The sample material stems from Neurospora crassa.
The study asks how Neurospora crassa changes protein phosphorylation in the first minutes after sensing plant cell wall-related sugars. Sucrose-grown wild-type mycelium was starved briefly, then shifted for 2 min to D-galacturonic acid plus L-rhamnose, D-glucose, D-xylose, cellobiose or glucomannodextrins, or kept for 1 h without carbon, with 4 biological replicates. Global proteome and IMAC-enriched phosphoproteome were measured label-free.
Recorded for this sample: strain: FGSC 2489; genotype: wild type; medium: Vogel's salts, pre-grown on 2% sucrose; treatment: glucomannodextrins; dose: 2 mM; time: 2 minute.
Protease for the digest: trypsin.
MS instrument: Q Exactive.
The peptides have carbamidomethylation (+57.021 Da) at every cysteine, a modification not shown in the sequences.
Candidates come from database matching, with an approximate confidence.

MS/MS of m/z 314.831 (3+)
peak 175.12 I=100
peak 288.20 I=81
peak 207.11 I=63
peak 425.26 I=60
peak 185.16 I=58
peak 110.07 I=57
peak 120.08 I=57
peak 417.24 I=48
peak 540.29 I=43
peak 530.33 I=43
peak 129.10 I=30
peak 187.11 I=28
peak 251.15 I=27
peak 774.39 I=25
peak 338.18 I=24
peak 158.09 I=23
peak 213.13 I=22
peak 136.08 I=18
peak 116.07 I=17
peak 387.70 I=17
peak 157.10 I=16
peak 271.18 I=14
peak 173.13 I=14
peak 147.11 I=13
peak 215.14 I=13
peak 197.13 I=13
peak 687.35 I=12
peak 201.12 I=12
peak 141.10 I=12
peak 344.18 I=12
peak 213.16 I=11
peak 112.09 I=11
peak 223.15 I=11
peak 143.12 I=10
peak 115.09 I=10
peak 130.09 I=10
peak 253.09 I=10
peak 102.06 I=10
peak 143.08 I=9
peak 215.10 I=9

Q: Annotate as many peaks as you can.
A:
- y1, 175.12
- y2, 288.20
- y3, 425.26
- y3^2, 213.13
- y4, 540.29
- y5, 687.35
- y5^2, 344.18
- y6, 774.39
- y6^2, 387.70
- y1-NH3, 158.09
- y2-NH3, 271.18
- a2, 141.10
- internal HL-CO, 223.15
- internal HL, 251.15
- internal DH, 253.09
- imm H, 110.07
- imm R-NH3, 112.09
- imm F, 120.08

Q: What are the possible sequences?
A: {"APSFDHLR": 0.99}

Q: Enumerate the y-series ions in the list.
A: y1, y2, y3, y4, y5 and y6.

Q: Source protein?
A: Eukaryotic translation initiation factor 3 subunit B (prt-1, Q7S464), residues 2 to 9.